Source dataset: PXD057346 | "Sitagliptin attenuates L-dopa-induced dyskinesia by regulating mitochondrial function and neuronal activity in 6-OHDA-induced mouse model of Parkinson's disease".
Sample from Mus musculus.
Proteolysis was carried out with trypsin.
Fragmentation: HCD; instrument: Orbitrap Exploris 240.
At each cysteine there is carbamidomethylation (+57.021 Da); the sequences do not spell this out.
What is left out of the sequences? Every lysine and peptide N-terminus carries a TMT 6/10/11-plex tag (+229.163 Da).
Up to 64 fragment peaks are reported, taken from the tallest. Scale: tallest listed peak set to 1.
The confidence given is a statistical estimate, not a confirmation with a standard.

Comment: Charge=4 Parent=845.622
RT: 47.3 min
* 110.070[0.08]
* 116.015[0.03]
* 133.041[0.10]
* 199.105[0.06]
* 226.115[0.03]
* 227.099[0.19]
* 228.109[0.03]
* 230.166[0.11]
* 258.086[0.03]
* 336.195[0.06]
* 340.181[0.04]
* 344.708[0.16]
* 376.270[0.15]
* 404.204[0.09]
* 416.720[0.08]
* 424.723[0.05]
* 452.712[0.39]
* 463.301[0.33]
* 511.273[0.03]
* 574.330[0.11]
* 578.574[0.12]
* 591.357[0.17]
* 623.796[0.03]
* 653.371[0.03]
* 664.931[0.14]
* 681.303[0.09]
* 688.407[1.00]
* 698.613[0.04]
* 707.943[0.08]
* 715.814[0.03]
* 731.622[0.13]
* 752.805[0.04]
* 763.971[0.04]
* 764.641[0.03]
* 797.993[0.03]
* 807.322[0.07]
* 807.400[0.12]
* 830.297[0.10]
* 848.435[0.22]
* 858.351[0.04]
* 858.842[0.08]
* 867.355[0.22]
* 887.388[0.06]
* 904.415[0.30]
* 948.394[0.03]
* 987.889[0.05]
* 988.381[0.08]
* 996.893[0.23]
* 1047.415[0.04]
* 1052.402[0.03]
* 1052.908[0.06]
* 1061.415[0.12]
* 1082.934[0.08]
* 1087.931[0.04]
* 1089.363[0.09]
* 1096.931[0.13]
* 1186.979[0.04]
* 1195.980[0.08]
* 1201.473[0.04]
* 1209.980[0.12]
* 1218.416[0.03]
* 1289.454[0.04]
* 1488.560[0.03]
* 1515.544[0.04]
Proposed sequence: GWRCDGERDCPDGSDEAPEICPQSK
Assignment confidence: near certain
PTMs: only the fixed ones
Theoretical neutral mass: 3378.5069 Da
Bonds covered: 14 of 24
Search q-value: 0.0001
Neutral mass: 3378.459 Da
Order not shown by the fragments: G1-D5, G6-R8, C10-D12, G13-D15
Annotation:
* 110.070[0.08] [unassigned]
* 116.015[0.03] [unassigned]
* 133.041[0.10] [Imm-C(cam)]
* 199.105[0.06] [int. PE-CO]
* 226.115[0.03] [int. PQ]
* 227.099[0.19] [int. PE]
* 228.109[0.03] [unassigned]
* 230.166[0.11] [tag ion]
* 258.086[0.03] [int. CP]
* 336.195[0.06] [y4-NH3++]
* 340.181[0.04] [int. PEI]
* 344.708[0.16] [y4++]
* 376.270[0.15] [y1]
* 404.204[0.09] [unassigned]
* 416.720[0.08] [unassigned]
* 424.723[0.05] [y5++]
* 452.712[0.39] [b5++]
* 463.301[0.33] [y2]
* 511.273[0.03] [unassigned]
* 574.330[0.11] [y3-NH3]
* 578.574[0.12] [b12+++]
* 591.357[0.17] [y3]
* 623.796[0.03] [b8++]
* 653.371[0.03] [unassigned]
* 664.931[0.14] [b15+++]
* 681.303[0.09] [b9++]
* 688.407[1.00] [y4]
* 698.613[0.04] [unassigned]
* 707.943[0.08] [b16+++]
* 715.814[0.03] [unassigned]
* 731.622[0.13] [b17+++]
* 752.805[0.04] [b10-NH3++]
* 763.971[0.04] [b18+++]
* 764.641[0.03] [unassigned]
* 797.993[0.03] [unassigned]
* 807.322[0.07] [unassigned]
* 807.400[0.12] [unassigned]
* 830.297[0.10] [unassigned]
* 848.435[0.22] [y5]
* 858.351[0.04] [b12-H2O++]
* 858.842[0.08] [b12-NH3++]
* 867.355[0.22] [b12++]
* 887.388[0.06] [b5-NH3]
* 904.415[0.30] [b5]
* 948.394[0.03] [unassigned]
* 987.889[0.05] [b15-H2O++]
* 988.381[0.08] [b15-NH3++]
* 996.893[0.23] [b15++]
* 1047.415[0.04] [unassigned]
* 1052.402[0.03] [b16-H2O++]
* 1052.908[0.06] [b16-NH3++]
* 1061.415[0.12] [b16++]
* 1082.934[0.08] [unassigned]
* 1087.931[0.04] [b17-H2O++]
* 1089.363[0.09] [unassigned]
* 1096.931[0.13] [b17++]
* 1186.979[0.04] [unassigned]
* 1195.980[0.08] [unassigned]
* 1201.473[0.04] [b19-NH3++]
* 1209.980[0.12] [b19++]
* 1218.416[0.03] [unassigned]
* 1289.454[0.04] [unassigned]
* 1488.560[0.03] [unassigned]
* 1515.544[0.04] [unassigned]